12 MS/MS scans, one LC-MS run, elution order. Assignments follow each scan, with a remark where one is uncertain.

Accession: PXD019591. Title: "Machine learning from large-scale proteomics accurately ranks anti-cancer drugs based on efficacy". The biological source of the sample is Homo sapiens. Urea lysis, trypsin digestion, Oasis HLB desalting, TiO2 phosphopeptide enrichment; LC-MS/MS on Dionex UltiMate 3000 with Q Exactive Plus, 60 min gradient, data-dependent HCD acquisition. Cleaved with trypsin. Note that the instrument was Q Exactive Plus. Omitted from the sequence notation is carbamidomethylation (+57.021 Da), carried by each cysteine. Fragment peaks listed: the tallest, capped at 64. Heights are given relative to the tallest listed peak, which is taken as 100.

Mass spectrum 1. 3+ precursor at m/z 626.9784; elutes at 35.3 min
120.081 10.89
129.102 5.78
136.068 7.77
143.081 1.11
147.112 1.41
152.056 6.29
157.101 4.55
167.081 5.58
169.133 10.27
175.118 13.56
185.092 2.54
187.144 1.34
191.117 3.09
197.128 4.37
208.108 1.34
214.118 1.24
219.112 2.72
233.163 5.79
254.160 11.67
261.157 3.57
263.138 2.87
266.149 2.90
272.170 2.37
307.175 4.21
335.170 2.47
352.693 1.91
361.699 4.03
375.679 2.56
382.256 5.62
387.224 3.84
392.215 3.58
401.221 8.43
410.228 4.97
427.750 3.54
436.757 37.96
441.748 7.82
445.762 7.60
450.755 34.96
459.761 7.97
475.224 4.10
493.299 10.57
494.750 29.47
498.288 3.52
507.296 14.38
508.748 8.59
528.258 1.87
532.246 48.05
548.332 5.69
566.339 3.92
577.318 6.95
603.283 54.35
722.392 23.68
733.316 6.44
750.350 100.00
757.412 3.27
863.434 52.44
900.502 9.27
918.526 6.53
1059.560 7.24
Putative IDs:
#1 RPKPSSS(ph)PVIFAGGQDR, 65%
#2 RPKPSS(ph)SPVIFAGGQDR, 30%
Ions assigned (first sequence):
m/z 750.350: y7
m/z 603.283: y6
m/z 863.434: y8
m/z 532.246: y5
m/z 722.392: b7-H3PO4
m/z 175.118: y1
m/z 254.160: b2
m/z 120.081: immonium F
m/z 169.133: internal PV-CO
m/z 508.748: b9^2
m/z 459.761: b9-H3PO4^2
m/z 1059.560: y10
m/z 233.163: internal IF-CO
m/z 548.332: b5-H2O
m/z 382.256: b3
m/z 167.081: internal PS-H2O
m/z 410.228: b8-H3PO4^2
m/z 197.128: internal PV
m/z 475.224: y4
m/z 361.699: b7-H3PO4^2
m/z 566.339: b5
m/z 261.157: internal IF
m/z 191.117: internal FA-CO
m/z 219.112: internal FA
m/z 375.679: y7^2
m/z 185.092: internal PS

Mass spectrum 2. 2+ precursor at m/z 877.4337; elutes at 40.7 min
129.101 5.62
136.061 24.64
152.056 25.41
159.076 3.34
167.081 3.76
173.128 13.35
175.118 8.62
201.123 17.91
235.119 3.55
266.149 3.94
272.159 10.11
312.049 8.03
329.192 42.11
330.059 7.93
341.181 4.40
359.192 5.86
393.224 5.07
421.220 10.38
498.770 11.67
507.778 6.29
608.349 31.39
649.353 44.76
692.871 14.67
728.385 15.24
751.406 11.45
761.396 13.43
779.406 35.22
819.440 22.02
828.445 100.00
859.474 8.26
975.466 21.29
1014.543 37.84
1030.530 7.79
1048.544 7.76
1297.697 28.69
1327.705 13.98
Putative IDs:
#1 SIASPSVHPATPIS(ph)PGR, 99%
Mods: phosphorylation on S14
Molecular formula: C73H121N22O26P
Calculated mass: 1752.8560 Da
Backbone bonds with an ion: 7 of 16
Ions assigned:
m/z 828.445: parent-H3PO4^2
m/z 649.353: y13-H3PO4^2
m/z 329.192: y3
m/z 1014.543: y10-H3PO4
m/z 779.406: b8
m/z 608.349: y6-H3PO4
m/z 1297.697: y13-H3PO4
m/z 975.466: y9
m/z 201.123: b2
m/z 728.385: y15-H3PO4^2
m/z 692.871: y14-H3PO4^2
m/z 1327.705: b14-H3PO4
m/z 761.396: b8-H2O
m/z 173.128: a2
m/z 751.406: a8
m/z 421.220: internal PSVH
m/z 272.159: b3
m/z 175.118: y1
m/z 1030.530: b11-H2O
m/z 1048.544: b11
m/z 507.778: y10-H3PO4^2
m/z 359.192: b4
m/z 341.181: b4-H2O
m/z 235.119: internal HP
m/z 159.076: internal AS

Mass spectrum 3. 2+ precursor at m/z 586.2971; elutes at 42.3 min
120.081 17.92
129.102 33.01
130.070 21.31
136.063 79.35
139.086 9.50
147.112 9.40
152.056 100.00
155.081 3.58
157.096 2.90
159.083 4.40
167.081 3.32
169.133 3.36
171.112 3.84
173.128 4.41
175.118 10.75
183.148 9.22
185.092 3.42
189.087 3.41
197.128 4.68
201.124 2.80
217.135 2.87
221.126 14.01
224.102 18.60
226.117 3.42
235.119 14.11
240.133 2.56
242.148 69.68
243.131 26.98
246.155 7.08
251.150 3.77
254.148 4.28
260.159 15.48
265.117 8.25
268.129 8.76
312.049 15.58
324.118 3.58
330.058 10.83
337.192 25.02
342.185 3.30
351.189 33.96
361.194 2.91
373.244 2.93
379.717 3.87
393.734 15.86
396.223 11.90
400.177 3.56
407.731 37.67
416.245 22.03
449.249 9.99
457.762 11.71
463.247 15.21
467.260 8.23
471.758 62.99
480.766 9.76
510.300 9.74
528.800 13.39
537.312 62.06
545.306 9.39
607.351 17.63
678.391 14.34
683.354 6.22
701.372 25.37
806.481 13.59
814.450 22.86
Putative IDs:
#1 S(ph)PTKAPHLQL, 95%
Mods: phosphorylation on S1
Molecular formula: C49H83N14O17P
Calculated mass: 1170.5798 Da
Backbone bonds with an ion: 6 of 9
Ions assigned:
m/z 242.148: y2-H2O
m/z 471.758: b9-H3PO4^2
m/z 537.312: parent-H3PO4^2
m/z 407.731: b8-H3PO4^2
m/z 351.189: b7-H3PO4^2
m/z 243.131: y2-NH3
m/z 701.372: b7-H3PO4
m/z 814.450: b8-H3PO4
m/z 607.351: y5
m/z 260.159: y2
m/z 678.391: y6
m/z 806.481: y7
m/z 396.223: b4-H3PO4
m/z 510.300: y4
m/z 268.129: b3-H3PO4
m/z 467.260: b5-H3PO4
m/z 400.177: b7^2
m/z 167.081: b2-H3PO4
m/z 373.244: y3

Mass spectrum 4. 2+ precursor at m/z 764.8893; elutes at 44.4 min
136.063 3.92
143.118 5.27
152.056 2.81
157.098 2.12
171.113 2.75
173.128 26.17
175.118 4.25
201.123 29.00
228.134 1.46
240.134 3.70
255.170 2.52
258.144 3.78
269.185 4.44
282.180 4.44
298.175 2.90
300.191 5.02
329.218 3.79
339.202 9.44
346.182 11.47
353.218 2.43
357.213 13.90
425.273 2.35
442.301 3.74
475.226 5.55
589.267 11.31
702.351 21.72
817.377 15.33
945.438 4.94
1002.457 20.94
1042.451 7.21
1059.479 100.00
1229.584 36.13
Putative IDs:
#1 SLVGIGGQDLNEGNR, 99%
Mods: none
Molecular formula: C62H105N21O24
Calculated mass: 1527.7641 Da
Backbone bonds with an ion: 12 of 14
Ions assigned:
m/z 1059.479: y10
m/z 1229.584: y12
m/z 201.123: b2
m/z 173.128: a2
m/z 702.351: y6
m/z 1002.457: y9
m/z 817.377: y7
m/z 357.213: b4
m/z 346.182: y3
m/z 589.267: y5
m/z 339.202: b4-H2O
m/z 1042.451: y10-NH3
m/z 475.226: y4
m/z 143.118: internal GI-CO
m/z 300.191: b3
m/z 945.438: y8
m/z 282.180: b3-H2O
m/z 175.118: y1
m/z 329.218: a4
m/z 171.113: internal GI
m/z 157.098: internal VG
m/z 228.134: internal LN

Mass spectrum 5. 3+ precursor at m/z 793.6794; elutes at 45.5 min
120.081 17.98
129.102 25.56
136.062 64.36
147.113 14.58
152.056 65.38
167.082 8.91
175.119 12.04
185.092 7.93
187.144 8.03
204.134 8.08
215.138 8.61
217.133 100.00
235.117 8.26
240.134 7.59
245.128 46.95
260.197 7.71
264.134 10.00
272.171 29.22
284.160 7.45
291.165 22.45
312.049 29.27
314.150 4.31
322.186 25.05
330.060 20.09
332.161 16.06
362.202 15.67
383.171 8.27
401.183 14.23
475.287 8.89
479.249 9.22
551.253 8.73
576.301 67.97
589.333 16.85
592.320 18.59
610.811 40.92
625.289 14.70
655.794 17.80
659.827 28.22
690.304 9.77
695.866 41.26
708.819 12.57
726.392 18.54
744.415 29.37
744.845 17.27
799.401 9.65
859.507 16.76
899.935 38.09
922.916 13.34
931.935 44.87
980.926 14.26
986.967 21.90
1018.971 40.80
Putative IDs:
#1 PFSSPSM(ox)S(ph)PSHGMNIHNLASGK, 50%
#2 PFSSPSM(ox)SPS(ph)HGMNIHNLASGK, 25%
#3 PFSSPS(ph)MSPSHGM(ox)NIHNLASGK, 5%
#4 PFSSPS(ph)M(ox)SPSHGMNIHNLASGK, 5%
Ions assigned (first sequence):
m/z 217.133: a2
m/z 245.128: b2
m/z 931.935: y18-H3PO4^2
m/z 1018.971: y20-H3PO4^2
m/z 129.102: y1-H2O
m/z 291.165: y3
m/z 726.392: y7
m/z 120.081: immonium F
m/z 589.333: y6
m/z 332.161: b3
m/z 362.202: y4
m/z 147.113: y1
m/z 980.926: y18^2
m/z 401.183: b4-H2O
m/z 475.287: y5
m/z 204.134: y2
m/z 314.150: b3-H2O

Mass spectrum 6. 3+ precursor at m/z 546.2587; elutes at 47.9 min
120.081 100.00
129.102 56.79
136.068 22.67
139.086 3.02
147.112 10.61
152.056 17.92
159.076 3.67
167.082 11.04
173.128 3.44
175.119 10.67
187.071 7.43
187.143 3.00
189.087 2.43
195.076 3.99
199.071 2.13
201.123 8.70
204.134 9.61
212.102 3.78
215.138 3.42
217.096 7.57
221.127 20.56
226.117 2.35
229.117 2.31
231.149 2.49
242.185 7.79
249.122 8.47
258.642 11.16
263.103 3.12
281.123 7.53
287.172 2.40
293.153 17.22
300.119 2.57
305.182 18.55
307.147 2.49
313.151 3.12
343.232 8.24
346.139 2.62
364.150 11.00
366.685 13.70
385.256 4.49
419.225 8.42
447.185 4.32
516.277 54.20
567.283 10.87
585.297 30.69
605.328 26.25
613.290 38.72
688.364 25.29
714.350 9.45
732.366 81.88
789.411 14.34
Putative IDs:
#1 KLTFDTTFS(ph)PNTGK, 99%
Mods: phosphorylation on S9
Molecular formula: C70H110N17O26P
Calculated mass: 1635.7546 Da
Backbone bonds with an ion: 8 of 13
Ions assigned:
m/z 120.081: immonium F
m/z 732.366: y7-H3PO4
m/z 129.102: y1-H2O
m/z 516.277: y5
m/z 585.297: y6-H3PO4
m/z 605.328: b5
m/z 688.364: b6-H2O
m/z 221.127: internal TF-CO
m/z 305.182: y3
m/z 293.153: y6-H3PO4^2
m/z 789.411: b7-H2O
m/z 366.685: y7-H3PO4^2
m/z 258.642: y5^2
m/z 364.150: internal TFD
m/z 147.112: y1
m/z 204.134: y2
m/z 249.122: internal TF
m/z 419.225: y4
m/z 343.232: b3
m/z 242.185: b2
m/z 212.102: internal PN
m/z 159.076: internal TG
m/z 215.138: internal LT
m/z 263.103: internal FD
m/z 313.151: internal PNT
m/z 187.143: internal LT-CO
m/z 346.139: internal TFD-H2O
m/z 287.172: y3-H2O

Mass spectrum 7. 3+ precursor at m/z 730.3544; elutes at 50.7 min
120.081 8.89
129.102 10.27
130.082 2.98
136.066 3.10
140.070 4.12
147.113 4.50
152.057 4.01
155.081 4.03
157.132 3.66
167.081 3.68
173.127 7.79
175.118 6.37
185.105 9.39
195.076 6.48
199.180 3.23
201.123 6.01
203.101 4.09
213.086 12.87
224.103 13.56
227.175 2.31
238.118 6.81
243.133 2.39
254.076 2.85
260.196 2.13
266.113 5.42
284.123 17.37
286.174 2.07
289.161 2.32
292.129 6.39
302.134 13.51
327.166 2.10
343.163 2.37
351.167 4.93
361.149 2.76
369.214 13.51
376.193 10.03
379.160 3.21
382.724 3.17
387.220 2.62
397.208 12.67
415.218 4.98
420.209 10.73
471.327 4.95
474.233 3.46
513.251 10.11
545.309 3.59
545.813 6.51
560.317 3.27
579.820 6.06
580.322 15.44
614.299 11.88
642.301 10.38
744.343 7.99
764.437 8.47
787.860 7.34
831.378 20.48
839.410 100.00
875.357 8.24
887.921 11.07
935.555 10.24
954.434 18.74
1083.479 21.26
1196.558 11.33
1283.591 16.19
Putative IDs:
#1 ETALLSSGFSLEDPQTHSNR, 99%
Mods: none
Molecular formula: C92H145N27O35
Calculated mass: 2188.0396 Da
Backbone bonds with an ion: 15 of 19
Ions assigned:
m/z 839.410: y7
m/z 1083.479: y9
m/z 831.378: y15^2
m/z 954.434: y8
m/z 284.123: b3-H2O
m/z 1283.591: y11
m/z 302.134: b3
m/z 213.086: b2-H2O
m/z 397.208: b4-H2O
m/z 614.299: y5
m/z 1196.558: y10
m/z 887.921: y16^2
m/z 420.209: y7^2
m/z 642.301: y11^2
m/z 513.251: y4
m/z 376.193: y3
m/z 120.081: immonium F
m/z 744.343: y13^2
m/z 173.127: internal LS-CO
m/z 787.860: y14^2
m/z 292.129: internal SGF
m/z 175.118: y1
m/z 201.123: internal LS
m/z 415.218: b4
m/z 203.101: a2
m/z 199.180: internal LL-CO
m/z 379.160: internal SSGF
m/z 387.220: a4
m/z 243.133: internal LE
m/z 289.161: y2
m/z 227.175: internal LL
m/z 327.166: internal PQT
m/z 286.174: internal TAL

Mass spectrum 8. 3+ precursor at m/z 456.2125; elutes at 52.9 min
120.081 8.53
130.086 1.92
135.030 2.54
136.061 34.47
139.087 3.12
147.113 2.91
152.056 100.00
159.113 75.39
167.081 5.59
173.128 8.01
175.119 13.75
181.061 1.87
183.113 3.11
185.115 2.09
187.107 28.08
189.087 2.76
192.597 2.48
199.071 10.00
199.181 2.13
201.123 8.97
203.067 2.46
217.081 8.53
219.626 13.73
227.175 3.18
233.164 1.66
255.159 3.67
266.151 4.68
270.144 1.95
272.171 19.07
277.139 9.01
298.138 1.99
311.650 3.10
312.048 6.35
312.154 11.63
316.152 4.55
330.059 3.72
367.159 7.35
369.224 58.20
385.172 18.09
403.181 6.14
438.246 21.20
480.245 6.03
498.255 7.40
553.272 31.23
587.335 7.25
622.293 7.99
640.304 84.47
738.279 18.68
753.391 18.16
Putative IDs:
#1 SVESLLSDS(ph)PPR, 99%
Mods: phosphorylation on S9
Molecular formula: C54H92N15O24P
Calculated mass: 1365.6177 Da
Backbone bonds with an ion: 8 of 11
Ions assigned:
m/z 640.304: y11^2
m/z 159.113: a2
m/z 369.224: y3
m/z 553.272: y5-H3PO4
m/z 187.107: b2
m/z 438.246: y4-H3PO4
m/z 272.171: y2
m/z 738.279: y6
m/z 753.391: y7-H3PO4
m/z 385.172: b4-H2O
m/z 175.119: y1
m/z 219.626: y4-H3PO4^2
m/z 199.071: internal ES-H2O
m/z 277.139: y5-H3PO4^2
m/z 201.123: internal SL
m/z 217.081: internal ES
m/z 173.128: internal SL-CO
m/z 498.255: b5-H2O
m/z 403.181: b4
m/z 316.152: b3
m/z 227.175: internal LL
m/z 183.113: internal SL-H2O
m/z 189.087: internal ES-CO
m/z 203.067: internal SD
m/z 199.181: internal LL-CO
m/z 185.115: y3^2
m/z 298.138: b3-H2O

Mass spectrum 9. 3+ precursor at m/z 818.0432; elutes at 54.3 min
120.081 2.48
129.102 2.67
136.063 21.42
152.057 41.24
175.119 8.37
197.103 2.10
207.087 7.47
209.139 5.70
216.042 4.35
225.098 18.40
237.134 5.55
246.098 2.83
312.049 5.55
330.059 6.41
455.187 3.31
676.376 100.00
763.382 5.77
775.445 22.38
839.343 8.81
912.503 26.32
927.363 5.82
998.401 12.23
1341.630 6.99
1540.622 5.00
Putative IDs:
#1 HSTELEDDAIY(ph)SVHVPAGLYR, 80%
#2 HSTELEDDAIYS(ph)VHVPAGLYR, 10%
Ions assigned (first sequence):
m/z 676.376: y6
m/z 912.503: y8
m/z 775.445: y7
m/z 225.098: b2
m/z 998.401: b9
m/z 839.343: b14^2
m/z 175.119: y1
m/z 207.087: b2-H2O
m/z 1341.630: y11
m/z 927.363: b8
m/z 763.382: y13^2
m/z 209.139: internal VH-CO
m/z 237.134: internal VH
m/z 1540.622: b13
m/z 216.042: immonium Y(ph)
m/z 455.187: b4
m/z 197.103: a2

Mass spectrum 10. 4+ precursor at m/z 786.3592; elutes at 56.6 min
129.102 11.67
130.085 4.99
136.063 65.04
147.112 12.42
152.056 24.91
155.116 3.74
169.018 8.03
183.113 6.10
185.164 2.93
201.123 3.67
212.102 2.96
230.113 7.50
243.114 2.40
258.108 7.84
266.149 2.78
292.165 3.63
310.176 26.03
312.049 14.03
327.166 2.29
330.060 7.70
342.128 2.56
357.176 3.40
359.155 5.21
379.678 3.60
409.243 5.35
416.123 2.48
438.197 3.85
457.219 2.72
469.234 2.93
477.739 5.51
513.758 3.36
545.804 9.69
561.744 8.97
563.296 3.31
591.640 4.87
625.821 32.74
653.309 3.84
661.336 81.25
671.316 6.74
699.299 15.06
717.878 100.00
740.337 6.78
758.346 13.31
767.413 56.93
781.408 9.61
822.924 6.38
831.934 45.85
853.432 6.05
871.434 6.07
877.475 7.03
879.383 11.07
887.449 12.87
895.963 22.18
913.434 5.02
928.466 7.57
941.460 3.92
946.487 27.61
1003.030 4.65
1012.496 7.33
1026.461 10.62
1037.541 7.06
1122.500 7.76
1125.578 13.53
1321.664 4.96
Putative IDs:
#1 MEVVDMLNDIYKS(ph)FDHIVDHHDVYK, 45%
#2 MEVVDMLNDIY(ph)KSFDHIVDHHDVYK, 35%
Ions assigned (first sequence):
m/z 661.336: y5
m/z 310.176: y2
m/z 1125.578: y9
m/z 147.112: y1
m/z 129.102: y1-H2O
m/z 1012.496: y8
m/z 409.243: y3
m/z 913.434: y7
m/z 130.085: y1-NH3
m/z 563.296: y9^2
m/z 457.219: y7^2

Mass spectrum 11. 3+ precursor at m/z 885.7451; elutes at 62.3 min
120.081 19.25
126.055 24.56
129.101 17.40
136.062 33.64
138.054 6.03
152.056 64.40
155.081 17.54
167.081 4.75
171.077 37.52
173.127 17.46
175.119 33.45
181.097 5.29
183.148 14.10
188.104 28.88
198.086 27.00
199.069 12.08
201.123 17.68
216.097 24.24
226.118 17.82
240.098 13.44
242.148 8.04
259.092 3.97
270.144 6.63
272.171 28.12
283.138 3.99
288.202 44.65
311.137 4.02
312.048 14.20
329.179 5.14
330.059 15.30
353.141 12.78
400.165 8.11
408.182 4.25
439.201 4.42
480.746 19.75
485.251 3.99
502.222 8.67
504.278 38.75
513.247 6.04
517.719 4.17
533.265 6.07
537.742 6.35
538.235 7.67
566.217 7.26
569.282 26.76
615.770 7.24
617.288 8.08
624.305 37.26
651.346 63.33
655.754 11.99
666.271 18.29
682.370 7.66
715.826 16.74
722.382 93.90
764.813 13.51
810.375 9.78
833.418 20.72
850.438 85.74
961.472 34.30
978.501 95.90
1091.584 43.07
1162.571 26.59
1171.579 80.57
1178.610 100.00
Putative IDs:
#1 QSPGMNLSHS(ph)ASSLSLQQAFSELR, 25%
#2 QSPGMNLS(ph)HSASSLSLQQAFSELR, 25%
#3 QSPGMNLSHSAS(ph)SLSLQQAFSELR, 20%
#4 QSPGMNLSHSASS(ph)LSLQQAFSELR, 15%
Ions assigned (first sequence):
m/z 1178.610: y10
m/z 978.501: y8
m/z 722.382: y6
m/z 850.438: y7
m/z 1171.579: y22-H3PO4^2
m/z 651.346: y5
m/z 288.202: y2
m/z 1091.584: y9
m/z 504.278: y4
m/z 961.472: y8-NH3
m/z 175.119: y1
m/z 188.104: a2
m/z 198.086: b2-H2O
m/z 216.097: b2
m/z 833.418: y7-NH3
m/z 480.746: y8-H2O^2
m/z 120.081: immonium F
m/z 201.123: internal LS
m/z 155.081: internal PG
m/z 173.127: internal LS-CO
m/z 353.141: b4-NH3
m/z 199.069: b2-NH3
m/z 400.165: internal PGMN
m/z 242.148: internal LQ
m/z 513.247: internal PGMNL
m/z 329.179: internal SLQ

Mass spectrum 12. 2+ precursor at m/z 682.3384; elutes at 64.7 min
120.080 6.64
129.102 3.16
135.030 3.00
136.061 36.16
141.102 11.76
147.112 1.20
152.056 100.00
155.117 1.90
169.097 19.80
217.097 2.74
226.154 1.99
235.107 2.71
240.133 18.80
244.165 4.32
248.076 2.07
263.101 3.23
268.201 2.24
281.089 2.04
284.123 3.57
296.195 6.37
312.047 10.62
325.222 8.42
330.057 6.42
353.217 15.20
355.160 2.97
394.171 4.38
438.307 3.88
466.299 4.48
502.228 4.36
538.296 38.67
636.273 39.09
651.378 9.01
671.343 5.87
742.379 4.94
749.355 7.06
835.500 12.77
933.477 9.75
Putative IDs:
#1 FDPAALLPGAS(ph)PK, 99%
Mods: phosphorylation on S11
Molecular formula: C60H95N14O20P
Calculated mass: 1362.6585 Da
Backbone bonds with an ion: 7 of 12
Ions assigned:
m/z 636.273: y6
m/z 538.296: y6-H3PO4
m/z 240.133: internal PAA
m/z 353.217: internal PAAL
m/z 835.500: y9-H3PO4
m/z 933.477: y9
m/z 651.378: y7-H3PO4
m/z 749.355: y7
m/z 120.080: immonium F
m/z 466.299: internal PAALL
m/z 502.228: b5
m/z 244.165: y2
m/z 284.123: internal DPA
m/z 263.101: b2
m/z 129.102: y1-H2O
m/z 355.160: internal DPAA
m/z 235.107: a2
m/z 226.154: y2-H2O
m/z 147.112: y1